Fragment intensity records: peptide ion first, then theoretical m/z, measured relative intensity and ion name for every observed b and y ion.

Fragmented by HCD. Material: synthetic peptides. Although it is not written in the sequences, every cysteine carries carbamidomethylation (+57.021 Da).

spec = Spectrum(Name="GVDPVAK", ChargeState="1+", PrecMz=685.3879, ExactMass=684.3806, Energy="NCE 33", ions=[
    (539.282,110,"b6"),
    (529.298,120,"y5"),
    (468.245,80,"b5"),
    (414.271,1000,"y4"),
    (369.177,250,"b4"),
    (317.218,60,"y3"),
    (272.124,120,"b3"),
    (218.150,400,"y2"),
    (157.097,40,"b2"),
    (147.113,60,"y1")
])

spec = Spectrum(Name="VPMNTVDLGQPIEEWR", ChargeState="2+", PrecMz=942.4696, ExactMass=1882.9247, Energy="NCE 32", ions=[
    (1784.864,20,"y15"),
    (1687.811,180,"y14"),
    (1556.770,240,"y13"),
    (1442.727,210,"y12"),
    (1341.680,360,"y11"),
    (1242.611,780,"y10"),
    (1127.584,530,"y9"),
    (1055.519,60,"b10"),
    (1014.500,860,"y8"),
    (957.479,160,"y7"),
    (927.460,20,"b9"),
    (892.935,140,"y15^2"),
    (870.439,40,"b8"),
    (829.420,1000,"y6"),
    (757.355,190,"b7"),
    (732.367,40,"y5"),
    (642.328,70,"b6"),
    (619.283,160,"y4"),
    (543.260,260,"b5"),
    (490.241,190,"y3"),
    (442.212,140,"b4"),
    (361.198,360,"y2"),
    (328.169,80,"b3"),
    (197.128,350,"b2"),
    (175.119,190,"y1")
])

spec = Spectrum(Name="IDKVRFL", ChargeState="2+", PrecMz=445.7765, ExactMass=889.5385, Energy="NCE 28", ions=[
    (777.462,1000,"y6"),
    (759.451,50,"b6"),
    (662.435,600,"y5"),
    (612.383,20,"b5"),
    (534.340,490,"y4"),
    (435.271,160,"y3"),
    (389.235,680,"y6^2"),
    (380.229,90,"b6^2"),
    (331.721,390,"y5^2"),
    (306.695,30,"b5^2"),
    (279.170,20,"y2"),
    (229.118,150,"b2"),
    (132.102,110,"y1")
])

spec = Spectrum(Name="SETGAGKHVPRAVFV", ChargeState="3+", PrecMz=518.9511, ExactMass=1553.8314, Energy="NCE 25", ions=[
    (924.541,20,"y8"),
    (787.482,30,"y7"),
    (768.363,30,"b8"),
    (734.407,40,"y14^2"),
    (719.383,190,"b14^2"),
    (688.414,280,"y6"),
    (669.886,1000,"y13^2"),
    (645.849,110,"b13^2"),
    (619.362,210,"y12^2"),
    (591.361,20,"y5"),
    (590.851,30,"y11^2"),
    (555.333,30,"y10^2"),
    (462.774,30,"y8^2"),
    (434.220,140,"b9^2"),
    (394.245,10,"y7^2"),
    (384.685,70,"b8^2"),
    (344.711,20,"y6^2"),
    (318.130,40,"b3"),
    (265.155,40,"y2"),
    (217.082,340,"b2"),
    (118.086,70,"y1")
])

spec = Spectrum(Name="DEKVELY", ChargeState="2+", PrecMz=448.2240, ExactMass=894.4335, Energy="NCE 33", ions=[
    (714.367,120,"b6"),
    (651.371,90,"y5"),
    (601.283,410,"b5"),
    (472.240,160,"b4"),
    (373.172,70,"b3"),
    (295.165,100,"y2"),
    (245.077,80,"b2"),
    (182.081,1000,"y1")
])

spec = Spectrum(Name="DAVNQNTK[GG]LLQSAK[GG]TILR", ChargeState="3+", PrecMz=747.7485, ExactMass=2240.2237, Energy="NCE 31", ions=[
    (1256.769,180,"y10"),
    (1143.684,380,"y9"),
    (1098.554,130,"b9"),
    (1030.600,870,"y8"),
    (978.553,640,"y15^2"),
    (921.531,270,"y14^2"),
    (902.542,1000,"y7"),
    (857.502,350,"y13^2"),
    (815.510,340,"y6"),
    (800.481,160,"y12^2"),
    (749.957,170,"y11^2"),
    (744.473,360,"y5"),
    (628.888,80,"y10^2"),
    (572.346,160,"y9^2"),
    (515.804,90,"y8^2"),
    (502.335,390,"y4"),
    (451.775,130,"y7^2"),
    (400.183,80,"b4"),
    (372.740,120,"y5^2"),
    (288.203,220,"y2"),
    (286.140,350,"b3"),
    (187.071,630,"b2"),
    (175.119,260,"y1")
])

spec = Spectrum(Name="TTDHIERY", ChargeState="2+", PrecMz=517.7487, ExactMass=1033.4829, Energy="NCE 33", ions=[
    (933.442,100,"y7"),
    (832.395,710,"y6"),
    (717.368,690,"y5"),
    (697.315,50,"b6"),
    (580.309,880,"y4"),
    (568.273,60,"b5"),
    (467.225,1000,"y3"),
    (455.188,200,"b4"),
    (427.212,300,"b7^2"),
    (416.701,520,"y6^2"),
    (359.188,860,"y5^2"),
    (338.182,180,"y2"),
    (318.130,20,"b3"),
    (203.103,190,"b2"),
    (182.081,120,"y1")
])

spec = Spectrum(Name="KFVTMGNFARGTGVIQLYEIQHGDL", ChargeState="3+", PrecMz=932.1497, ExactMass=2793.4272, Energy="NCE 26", ions=[
    (1333.673,551,"y24^2"),
    (1328.684,87,"y11"),
    (1260.139,638,"y23^2"),
    (1215.600,174,"y10"),
    (1210.605,783,"y22^2"),
    (1177.620,420,"b21^2"),
    (1160.081,377,"y21^2"),
    (1113.591,246,"b20^2"),
    (1094.561,609,"y20^2"),
    (1087.542,290,"y9"),
    (1066.050,159,"y19^2"),
    (1057.049,594,"b19^2"),
    (992.527,203,"b18^2"),
    (974.458,420,"y8"),
    (910.996,580,"b17^2"),
    (899.976,116,"y16^2"),
    (854.454,638,"b16^2"),
    (811.394,203,"y7"),
    (790.424,362,"b15^2"),
    (778.392,72,"b7"),
    (733.882,362,"b14^2"),
    (684.348,87,"b13^2"),
    (682.352,261,"y6"),
    (607.327,261,"b5"),
    (576.803,87,"b10^2"),
    (569.268,246,"y5"),
    (544.275,58,"y9^2"),
    (476.287,116,"b4"),
    (441.209,1000,"y4"),
    (406.201,72,"y7^2"),
    (375.239,435,"b3"),
    (276.171,304,"b2"),
    (132.102,72,"y1")
])

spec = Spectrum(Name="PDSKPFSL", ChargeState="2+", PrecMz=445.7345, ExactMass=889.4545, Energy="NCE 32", ions=[
    (793.409,460,"y7"),
    (759.367,60,"b7"),
    (678.382,290,"y6"),
    (672.335,70,"b6"),
    (591.350,100,"y5"),
    (525.267,30,"b5"),
    (463.255,1000,"y4"),
    (428.214,180,"b4"),
    (380.187,40,"b7^2"),
    (336.671,50,"b6^2"),
    (300.119,150,"b3"),
    (263.137,40,"b5^2"),
    (219.134,310,"y2"),
    (213.087,310,"b2"),
    (132.102,370,"y1")
])

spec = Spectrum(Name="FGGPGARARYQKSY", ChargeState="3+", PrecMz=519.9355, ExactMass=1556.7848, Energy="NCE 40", ions=[
    (915.468,30,"y7"),
    (844.431,160,"y6"),
    (705.865,840,"y13^2"),
    (688.330,30,"y5"),
    (677.355,290,"y12^2"),
    (648.844,310,"y11^2"),
    (643.331,20,"b7"),
    (600.318,1000,"y10^2"),
    (571.807,170,"y9^2"),
    (536.288,190,"y8^2"),
    (458.238,20,"y7^2"),
    (262.119,90,"b3"),
    (205.097,390,"b2"),
    (199.108,20,"y3^2")
])

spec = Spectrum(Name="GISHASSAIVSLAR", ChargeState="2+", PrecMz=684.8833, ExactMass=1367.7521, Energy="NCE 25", ions=[
    (1198.654,50,"y12"),
    (1194.648,40,"b13"),
    (1111.622,60,"y11"),
    (1010.527,60,"b11"),
    (974.563,720,"y10"),
    (923.495,110,"b10"),
    (903.526,830,"y9"),
    (824.426,70,"b9"),
    (816.494,230,"y8"),
    (729.462,140,"y7"),
    (711.342,70,"b8"),
    (658.425,110,"y6"),
    (656.373,40,"y13^2"),
    (640.305,80,"b7"),
    (599.831,1000,"y12^2"),
    (556.315,690,"y11^2"),
    (553.273,120,"b6"),
    (545.341,130,"y5"),
    (466.241,550,"b5"),
    (446.272,150,"y4"),
    (395.204,300,"b4"),
    (359.240,30,"y3"),
    (258.145,110,"b3"),
    (246.156,30,"y2"),
    (175.119,60,"y1"),
    (171.113,100,"b2")
])